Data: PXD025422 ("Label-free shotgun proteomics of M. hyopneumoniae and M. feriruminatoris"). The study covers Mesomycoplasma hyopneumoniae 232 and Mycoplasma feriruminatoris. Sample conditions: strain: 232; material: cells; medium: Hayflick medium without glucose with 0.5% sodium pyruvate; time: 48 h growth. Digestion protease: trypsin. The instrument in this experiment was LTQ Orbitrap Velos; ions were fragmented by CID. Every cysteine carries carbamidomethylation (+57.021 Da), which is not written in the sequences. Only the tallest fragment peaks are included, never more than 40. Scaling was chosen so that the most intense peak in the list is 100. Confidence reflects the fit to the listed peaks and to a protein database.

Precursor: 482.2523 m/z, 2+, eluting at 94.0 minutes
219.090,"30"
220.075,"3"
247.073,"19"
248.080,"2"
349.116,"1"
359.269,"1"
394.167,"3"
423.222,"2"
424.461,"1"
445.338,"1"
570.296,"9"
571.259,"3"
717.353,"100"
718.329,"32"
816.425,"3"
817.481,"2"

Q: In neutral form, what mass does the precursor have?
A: It comes to 962.490 Da, via (m/z − 1.00728) × 2.

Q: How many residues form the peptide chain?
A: 7 residues in total.

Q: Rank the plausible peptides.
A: FVFFFEK (0.99)

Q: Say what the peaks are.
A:
- y3, 423.22
- y4, 570.30
- y5, 717.35
- y6, 816.43
- int(FFFE), 571.26

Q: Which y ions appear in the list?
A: y3, y4, y5 and y6.

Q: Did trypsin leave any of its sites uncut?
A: Zero missed sites.

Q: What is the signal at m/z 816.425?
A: At m/z 816.425 the ion is y6, which denotes the last 6 residues (VFFFEK), charge 1+.

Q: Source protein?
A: Histidine--tRNA ligase (hisS, Q601R3, Mesomycoplasma hyopneumoniae), residues 382 to 388.